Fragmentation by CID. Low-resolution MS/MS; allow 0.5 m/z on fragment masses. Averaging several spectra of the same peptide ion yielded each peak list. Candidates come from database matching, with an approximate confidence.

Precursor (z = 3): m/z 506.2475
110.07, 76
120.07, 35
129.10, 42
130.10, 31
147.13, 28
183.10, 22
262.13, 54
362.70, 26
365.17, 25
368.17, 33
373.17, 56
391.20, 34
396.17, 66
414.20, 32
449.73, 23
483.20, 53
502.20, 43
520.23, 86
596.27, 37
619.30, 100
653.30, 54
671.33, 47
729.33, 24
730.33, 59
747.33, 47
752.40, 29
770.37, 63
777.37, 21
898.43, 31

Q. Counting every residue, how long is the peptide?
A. It has 13 residues.

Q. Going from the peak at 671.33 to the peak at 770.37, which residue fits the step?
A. A difference of 99.04 is observed; it matches valine (V), residue mass 99.07.

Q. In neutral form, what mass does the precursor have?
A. 1515.721 Da, obtained as 3 × (m/z − 1.00728).

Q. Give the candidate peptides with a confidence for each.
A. EFHSIGVQVEEDK
ID confidence: 99%
Competing matches: n/a

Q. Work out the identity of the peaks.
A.
mz,ion
110.07,immonium H
120.07,immonium F
129.10,y1-H2O
147.13,y1
262.13,y2
365.17,y6-H2O²⁺
391.20,y3
396.17,b3-H2O
414.20,b3
449.73,b8²⁺
483.20,b4-H2O
520.23,y4
596.27,b5-H2O
619.30,y5
671.33,b6
729.33,y6-H2O
747.33,y6
752.40,b7-H2O
770.37,b7
898.43,b8

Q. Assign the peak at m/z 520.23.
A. m/z 520.23, ion y4, the last 4 residues (EEDK), charge 1+.

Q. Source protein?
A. Disks large-associated protein 3 (Dlgap3, P97838), residues 652 to 664.

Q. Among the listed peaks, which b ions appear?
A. b3, b6, b7 and b8.